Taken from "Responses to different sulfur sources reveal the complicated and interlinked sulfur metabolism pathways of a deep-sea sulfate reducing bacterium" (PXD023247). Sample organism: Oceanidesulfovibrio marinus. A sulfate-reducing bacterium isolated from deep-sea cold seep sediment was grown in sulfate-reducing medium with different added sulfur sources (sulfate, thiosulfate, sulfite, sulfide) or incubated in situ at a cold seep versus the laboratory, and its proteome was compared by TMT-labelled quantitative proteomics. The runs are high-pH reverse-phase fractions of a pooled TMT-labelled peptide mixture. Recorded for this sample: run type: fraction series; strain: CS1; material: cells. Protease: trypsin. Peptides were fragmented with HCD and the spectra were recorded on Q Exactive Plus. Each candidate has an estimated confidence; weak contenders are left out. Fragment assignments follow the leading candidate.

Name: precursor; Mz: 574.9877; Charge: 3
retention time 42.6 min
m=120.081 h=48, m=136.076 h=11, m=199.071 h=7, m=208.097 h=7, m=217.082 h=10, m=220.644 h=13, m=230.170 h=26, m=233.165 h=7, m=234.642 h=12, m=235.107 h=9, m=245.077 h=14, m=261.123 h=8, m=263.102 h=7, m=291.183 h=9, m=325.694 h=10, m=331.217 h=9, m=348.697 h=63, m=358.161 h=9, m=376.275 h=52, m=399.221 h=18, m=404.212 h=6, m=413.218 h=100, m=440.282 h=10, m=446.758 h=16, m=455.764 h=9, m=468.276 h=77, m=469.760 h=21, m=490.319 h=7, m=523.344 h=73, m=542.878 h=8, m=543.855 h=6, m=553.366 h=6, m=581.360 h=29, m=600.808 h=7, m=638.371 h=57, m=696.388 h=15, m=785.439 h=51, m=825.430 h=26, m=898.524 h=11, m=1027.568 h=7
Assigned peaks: imm. F (120.08); internal N(deam)E-CO (217.08); cleaved tag (230.17); b_2++ (234.64); internal FD-CO (235.11); internal N(deam)E (245.08); internal FD (263.10); b_3++ (291.18); b_1 (331.22); b_4++ (348.70); internal IN(deam)E (358.16); y_1 (376.28); b_5-H2O++ (404.21); b_5++ (413.22); a_2 (440.28); b_2 (468.28); b_6++ (469.76); y_2 (523.34); a_3 (553.37); b_3 (581.36); b_8++ (600.81); y_3 (638.37); b_4 (696.39); y_4 (785.44); b_5 (825.43); y_5 (898.52); y_6 (1027.57)
Best candidate: (tmt)-THIN(deam)EIFDFK(tmt) (99%)
Formula: C75[13C]8H125N15[15N]2O22 | Monoisotopic mass: 1721.9394 Da | Explained intensity: 86% | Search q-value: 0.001